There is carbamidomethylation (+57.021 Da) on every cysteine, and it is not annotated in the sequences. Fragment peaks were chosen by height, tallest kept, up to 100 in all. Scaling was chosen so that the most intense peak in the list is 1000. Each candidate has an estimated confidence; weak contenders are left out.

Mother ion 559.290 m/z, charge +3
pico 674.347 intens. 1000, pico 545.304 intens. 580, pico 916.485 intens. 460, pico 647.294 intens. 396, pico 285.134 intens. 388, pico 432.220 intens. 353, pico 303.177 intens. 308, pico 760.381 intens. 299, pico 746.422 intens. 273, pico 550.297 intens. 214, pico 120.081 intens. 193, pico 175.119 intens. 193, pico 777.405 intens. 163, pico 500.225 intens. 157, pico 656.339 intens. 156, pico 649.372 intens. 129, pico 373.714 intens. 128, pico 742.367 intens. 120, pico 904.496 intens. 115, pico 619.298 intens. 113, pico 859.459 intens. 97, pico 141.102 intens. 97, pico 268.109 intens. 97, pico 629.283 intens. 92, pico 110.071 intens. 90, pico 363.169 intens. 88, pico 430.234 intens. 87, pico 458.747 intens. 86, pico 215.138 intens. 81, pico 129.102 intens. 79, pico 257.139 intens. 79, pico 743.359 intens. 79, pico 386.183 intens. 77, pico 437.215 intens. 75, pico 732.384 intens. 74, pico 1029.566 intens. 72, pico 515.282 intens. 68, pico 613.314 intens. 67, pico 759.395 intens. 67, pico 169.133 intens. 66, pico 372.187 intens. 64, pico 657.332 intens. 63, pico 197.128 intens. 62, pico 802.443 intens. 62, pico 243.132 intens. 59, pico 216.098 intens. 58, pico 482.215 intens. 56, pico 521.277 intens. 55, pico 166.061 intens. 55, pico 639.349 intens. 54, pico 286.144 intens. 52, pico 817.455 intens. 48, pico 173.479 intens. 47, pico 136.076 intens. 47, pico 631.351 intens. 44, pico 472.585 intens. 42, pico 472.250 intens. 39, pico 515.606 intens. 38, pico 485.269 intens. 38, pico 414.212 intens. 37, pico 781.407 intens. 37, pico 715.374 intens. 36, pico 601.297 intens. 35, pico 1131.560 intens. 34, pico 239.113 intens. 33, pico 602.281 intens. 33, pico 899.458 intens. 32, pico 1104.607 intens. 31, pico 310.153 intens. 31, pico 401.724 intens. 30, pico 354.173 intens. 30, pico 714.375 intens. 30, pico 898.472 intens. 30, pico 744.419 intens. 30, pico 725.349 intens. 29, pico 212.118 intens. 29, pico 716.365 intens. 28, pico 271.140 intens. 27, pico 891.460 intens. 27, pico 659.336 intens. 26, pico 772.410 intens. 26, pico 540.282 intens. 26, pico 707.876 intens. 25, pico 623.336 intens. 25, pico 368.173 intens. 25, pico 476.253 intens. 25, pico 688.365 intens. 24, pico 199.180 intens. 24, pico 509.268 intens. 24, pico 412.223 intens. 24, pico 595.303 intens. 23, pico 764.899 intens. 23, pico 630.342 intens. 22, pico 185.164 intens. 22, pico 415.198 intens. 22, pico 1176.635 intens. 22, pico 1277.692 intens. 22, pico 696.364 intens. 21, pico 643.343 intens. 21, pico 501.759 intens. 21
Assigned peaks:
175.12,y1
303.18,y2
432.22,y3
545.30,y4
674.35,y5
916.49,y6
458.75,y6++
1029.57,y7
1176.64,y8
696.36,y10++
764.90,y11++
285.13,b2
386.18,b3
500.23,b4
647.29,b5
760.38,b6
501.76,b7++
1131.56,b8
414.21,y3-H2O
415.20,y3-NH3
656.34,y5-H2O
898.47,y6-H2O
899.46,y6-NH3
368.17,b3-H2O
482.22,b4-H2O
629.28,b5-H2O
742.37,b6-H2O
257.14,a2
619.30,a5
732.38,a6
215.14,int EI-CO
216.10,int TN
239.11,int HT
243.13,int EI
363.17,int TNF
372.19,int K(+114.04)E
476.25,int TNFL
485.27,int LK(+114.04)E
110.07,imm. H
120.08,imm. F
Suggested sequence: FHTNFLK(+114.04)EIEQR
Confidence: very strong
Modified residues: a diglycine remnant of ubiquitin on K7; Formula: C75H114N22O22; Theoretical neutral mass: 1674.8478 Da; Bonds covered: 11 of 11; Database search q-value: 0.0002; Organism: Mus musculus; Order not shown by the fragments: none

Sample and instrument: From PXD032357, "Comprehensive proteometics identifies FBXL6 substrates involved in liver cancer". organism=Mus musculus. Sample conditions: material: liver tissue; health: hepatocellular carcinoma. Protein digestion was performed with trypsin. The peptide ions were fragmented by HCD; the mass spectrometer was Orbitrap Fusion.